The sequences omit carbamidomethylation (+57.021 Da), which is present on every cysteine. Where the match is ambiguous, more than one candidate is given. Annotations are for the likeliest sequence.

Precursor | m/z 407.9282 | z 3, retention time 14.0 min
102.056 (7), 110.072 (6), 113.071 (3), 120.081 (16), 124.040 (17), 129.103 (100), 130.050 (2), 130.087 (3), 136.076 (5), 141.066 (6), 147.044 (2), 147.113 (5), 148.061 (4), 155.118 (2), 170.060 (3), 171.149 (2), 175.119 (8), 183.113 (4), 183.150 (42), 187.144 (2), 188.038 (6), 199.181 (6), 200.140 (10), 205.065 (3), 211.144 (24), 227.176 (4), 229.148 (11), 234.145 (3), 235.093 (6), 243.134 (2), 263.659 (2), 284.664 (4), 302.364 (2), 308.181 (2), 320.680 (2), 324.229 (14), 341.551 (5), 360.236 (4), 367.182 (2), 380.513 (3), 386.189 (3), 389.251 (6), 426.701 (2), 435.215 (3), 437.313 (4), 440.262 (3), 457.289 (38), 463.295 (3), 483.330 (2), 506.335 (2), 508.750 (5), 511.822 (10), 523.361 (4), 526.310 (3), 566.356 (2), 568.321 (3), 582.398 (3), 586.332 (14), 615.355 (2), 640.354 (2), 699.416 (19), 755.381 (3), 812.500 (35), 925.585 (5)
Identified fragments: 175.119 [y1 +R], 360.236 [y3 +GK], 457.289 [y4 +P], 229.148 [y4++], 586.332 [y5 +E], 699.416 [y6 +I], 812.500 [y7 +L], 925.585 [y8 +I], 463.295 [y8++], 511.822 [y9++ +P], 341.551 [y9+++], 200.140 [b2 +AK], 523.361 [b5 +PIL], 440.262 [y4-NH3], 568.321 [y5-H2O], 284.664 [y5-H2O++], 183.113 [b2-NH3], 506.335 [b5-NH3], 324.229 [int. PIL], 437.313 [int. PILI], 566.356 [int. PILIE], 102.056 [imm E]
Possible peptides:
1. AKPILIEPGKR - high, 99%
Elemental formula: C56H100N16O14
Calculated monoisotopic mass: 1220.7605 Da
Mass error: +1.9 ppm
Explained intensity: 39%
Backbone bonds with an ion: 8 of 10
Residues the ladder does not order: A1-K2, G9-K10

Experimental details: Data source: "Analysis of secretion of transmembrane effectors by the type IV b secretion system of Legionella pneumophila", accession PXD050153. The sample is from Legionella pneumophila. The study asks how transmembrane-domain effectors of Legionella pneumophila are secreted by the type IVb (Dot/Icm) secretion system. Bacterial crude membranes were separated on a sucrose density gradient into 12 fractions, and fractions were analysed by in-gel digestion and LC-MS/MS to profile effector localisation. Some inner membrane samples were urea-extracted before analysis. Protein digestion was performed with trypsin. Which instrument and fragmentation? Q Exactive and HCD.